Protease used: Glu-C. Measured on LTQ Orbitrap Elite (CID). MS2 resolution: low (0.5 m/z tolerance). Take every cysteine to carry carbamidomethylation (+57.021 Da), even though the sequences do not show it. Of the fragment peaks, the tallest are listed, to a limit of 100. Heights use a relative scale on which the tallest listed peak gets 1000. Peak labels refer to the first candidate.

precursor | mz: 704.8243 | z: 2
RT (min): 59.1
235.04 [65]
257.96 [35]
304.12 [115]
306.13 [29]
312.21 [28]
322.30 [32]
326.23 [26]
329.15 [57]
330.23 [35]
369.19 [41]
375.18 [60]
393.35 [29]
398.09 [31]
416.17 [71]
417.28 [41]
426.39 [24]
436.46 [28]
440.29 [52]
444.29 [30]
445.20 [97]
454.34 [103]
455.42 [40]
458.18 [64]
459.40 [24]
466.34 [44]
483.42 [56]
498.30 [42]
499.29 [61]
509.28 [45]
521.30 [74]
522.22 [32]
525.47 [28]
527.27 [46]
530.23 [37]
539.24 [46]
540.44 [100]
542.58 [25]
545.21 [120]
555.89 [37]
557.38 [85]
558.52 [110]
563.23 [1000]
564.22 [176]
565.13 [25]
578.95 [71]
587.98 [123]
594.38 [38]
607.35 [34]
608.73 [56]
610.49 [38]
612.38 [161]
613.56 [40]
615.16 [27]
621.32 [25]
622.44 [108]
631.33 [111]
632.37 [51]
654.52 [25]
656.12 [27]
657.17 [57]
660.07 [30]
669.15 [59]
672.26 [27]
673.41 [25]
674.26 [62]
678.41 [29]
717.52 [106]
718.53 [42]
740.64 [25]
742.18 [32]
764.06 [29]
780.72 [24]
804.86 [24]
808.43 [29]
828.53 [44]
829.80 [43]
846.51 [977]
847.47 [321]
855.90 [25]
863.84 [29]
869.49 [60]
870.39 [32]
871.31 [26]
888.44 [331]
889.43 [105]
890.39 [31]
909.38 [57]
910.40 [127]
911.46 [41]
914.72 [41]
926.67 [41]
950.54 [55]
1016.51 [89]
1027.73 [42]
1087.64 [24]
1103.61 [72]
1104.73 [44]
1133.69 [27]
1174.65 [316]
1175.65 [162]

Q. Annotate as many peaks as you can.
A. 306.13 (y3 +ASE) | 466.34 (y4 +C) | 563.23 (y5 +P) | 888.44 (y8 +PVE) | 1016.51 (y9 +K) | 1087.64 (y10 +A) | 1174.65 (y11 +S) | 322.30 (b3 +SFS) | 521.30 (b5 +AK) | 717.52 (b7 +PV) | 846.51 (b8 +E) | 1103.61 (b10 +PC) | 631.33 (b12^2+ +AS) | 545.21 (y5-H2O) | 304.12 (b3-H2O) | 375.18 (b4-H2O) | 828.53 (b8-H2O) | 587.98 (y11^2+ or b11^2+) | 522.22 (b5 13C) | 564.22 (y5 13C) | 718.53 (b7 13C) | 847.47 (b8 13C) | 889.43 (y8 13C) | 1104.73 (b10 13C) | 1175.65 (y11 13C)

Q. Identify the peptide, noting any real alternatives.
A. SFSAKPVEPCASE, confident

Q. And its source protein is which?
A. SH3 domain-containing protein C23A1.17 (SPAC23A1.17, O42854), residues 1361 to 1373.

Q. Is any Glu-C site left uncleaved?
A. No.

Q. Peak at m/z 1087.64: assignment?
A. mz=1087.64; ion=y10; description=the last 10 residues (AKPVEPCASE), charge 1+

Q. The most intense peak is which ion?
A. It is y5 at m/z 563.23: the last 5 residues (PCASE), charge 1+.